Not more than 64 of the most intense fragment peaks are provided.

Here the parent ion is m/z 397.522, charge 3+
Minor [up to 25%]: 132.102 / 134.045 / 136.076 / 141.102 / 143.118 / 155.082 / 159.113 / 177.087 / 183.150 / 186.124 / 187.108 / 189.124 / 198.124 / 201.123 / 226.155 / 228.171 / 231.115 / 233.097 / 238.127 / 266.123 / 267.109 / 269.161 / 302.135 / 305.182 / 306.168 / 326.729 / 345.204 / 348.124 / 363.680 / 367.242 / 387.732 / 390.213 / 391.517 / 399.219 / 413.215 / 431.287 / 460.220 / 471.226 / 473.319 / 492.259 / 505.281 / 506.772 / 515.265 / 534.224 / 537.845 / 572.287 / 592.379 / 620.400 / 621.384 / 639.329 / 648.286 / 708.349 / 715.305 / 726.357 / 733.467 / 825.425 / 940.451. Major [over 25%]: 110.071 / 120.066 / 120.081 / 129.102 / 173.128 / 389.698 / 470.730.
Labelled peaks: y1 at 120.066, b2 at 226.155, b4 at 492.259, b5 at 639.329, b6 at 726.357, b6^2+ at 363.680, b7 at 825.425, b7^2+ at 413.215, b8 at 940.451, b8^2+ at 470.730, y2-H2O at 233.097, y3-H2O at 348.124, y5-H2O at 534.224, b3-H2O at 345.204, b6-H2O at 708.349, precursor-H2O^3+ at 391.517, internal SVD at 302.135, H immonium at 110.071, F immonium at 120.081
Call: PKHEFSVDMT (98%)
Molecular formula: C52H79N13O17S
Monoisotopic mass: 1189.5438 Da
Bond coverage: 7 of 9
Protein: Copper transport protein ATOX1 (ATOX1, O00244)
Location: 2-11
Taxon: Homo sapiens
Order not fixed by the main ion series: P1-K2, H3-E4

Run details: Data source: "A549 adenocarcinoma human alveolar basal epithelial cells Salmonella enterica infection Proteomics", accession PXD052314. The study covers Escherichia coli and Homo sapiens. Sample conditions: strain: A549; material: cells. The peptides went into the measurement without being digested by a protease. Acquired on Orbitrap Exploris 480 with HCD.